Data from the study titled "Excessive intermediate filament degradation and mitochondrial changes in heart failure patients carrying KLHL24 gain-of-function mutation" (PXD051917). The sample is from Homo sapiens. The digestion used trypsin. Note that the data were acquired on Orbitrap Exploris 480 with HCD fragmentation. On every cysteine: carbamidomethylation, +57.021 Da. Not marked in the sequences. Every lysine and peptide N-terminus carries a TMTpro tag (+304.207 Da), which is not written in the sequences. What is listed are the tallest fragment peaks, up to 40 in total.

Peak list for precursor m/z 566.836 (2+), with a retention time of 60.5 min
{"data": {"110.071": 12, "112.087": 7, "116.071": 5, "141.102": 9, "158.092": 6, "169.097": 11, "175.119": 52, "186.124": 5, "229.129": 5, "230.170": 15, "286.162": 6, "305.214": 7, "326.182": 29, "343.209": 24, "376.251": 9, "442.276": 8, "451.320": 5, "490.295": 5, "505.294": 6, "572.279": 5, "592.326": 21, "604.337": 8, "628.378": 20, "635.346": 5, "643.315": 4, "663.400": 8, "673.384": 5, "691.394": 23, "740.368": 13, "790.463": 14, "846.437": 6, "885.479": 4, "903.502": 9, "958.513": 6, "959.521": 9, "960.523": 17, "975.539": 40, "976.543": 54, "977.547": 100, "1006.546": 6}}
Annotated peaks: imm R-NH3 112.087, y1-NH3 158.092, y1 175.119, y2-NH3 229.129, whole tag 305.214, y3-NH3 326.182, y3 343.209, b1 376.251, y4 442.276, b2 505.294, b3 592.326, y6 628.378, a4 663.400, b4-H2O 673.384, b4 691.394, b5 790.463
Call: AESVVPAR (99%)
Mods: only the fixed ones; Elemental formula: C43[13C]7H86N12[15N]2O15; Monoisotopic mass: 1131.6573 Da; Cleavages seen: 6 of 7; Source protein: Diphosphomevalonate decarboxylase (MVD, P53602); Residues the ladder does not order: P6-A7